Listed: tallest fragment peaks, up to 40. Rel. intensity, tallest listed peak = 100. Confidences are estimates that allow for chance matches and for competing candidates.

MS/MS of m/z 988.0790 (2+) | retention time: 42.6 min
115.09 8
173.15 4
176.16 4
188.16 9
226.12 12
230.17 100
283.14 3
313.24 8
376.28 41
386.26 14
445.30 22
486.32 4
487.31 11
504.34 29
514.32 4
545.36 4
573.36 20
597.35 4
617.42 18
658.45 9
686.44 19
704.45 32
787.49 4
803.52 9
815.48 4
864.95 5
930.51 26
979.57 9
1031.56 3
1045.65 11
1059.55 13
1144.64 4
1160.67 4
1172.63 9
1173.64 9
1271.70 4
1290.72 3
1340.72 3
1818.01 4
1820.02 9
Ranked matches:
- SK[TMT6plex]QLEDELVSLQK[TMT6plex] | 99%
Formula: C81[13C]8H153N19[15N]2O28
Theoretical neutral mass: 1974.1403 Da
Precursor mass error: +1.6 ppm
Intensity explained: 83%
Cleavages seen: 11 of 12
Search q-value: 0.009
Protein's organism: Mus musculus
Stretches of unproven order: S1-K2
Annotated peaks:
whole tag 230.17
y1 376.28
y4 704.45
y2 504.34
b6 930.51
b2 445.30
b3 573.36
b4 686.44
y3 617.42
b7 1059.55
y2-NH3 487.31
y7 1045.65
b8+i 1173.64
precursor-NH3²⁺ 979.57
b8 1172.63
a4 658.45
y5 803.52
a8 1144.64
y2-H2O 486.32
a5 787.49
a3 545.36
y7-H2O²⁺ 514.32
b9 1271.70
b5 815.48
y8 1160.67
a7 1031.56
b10-H2O 1340.72

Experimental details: The material is from Mus musculus. Experimental condition: strain: C57BL/6 background; material: tibialis anterior muscle; health: mixed: healthy and Duchenne muscular dystrophy models; time: 80 weeks of age; multiplexed genotypes: wild type, mdx, mdx52 (3 mice each); fraction: IEF fraction 66. The peptides come from proteins digested with trypsin. Instrument: Q Exactive, HCD.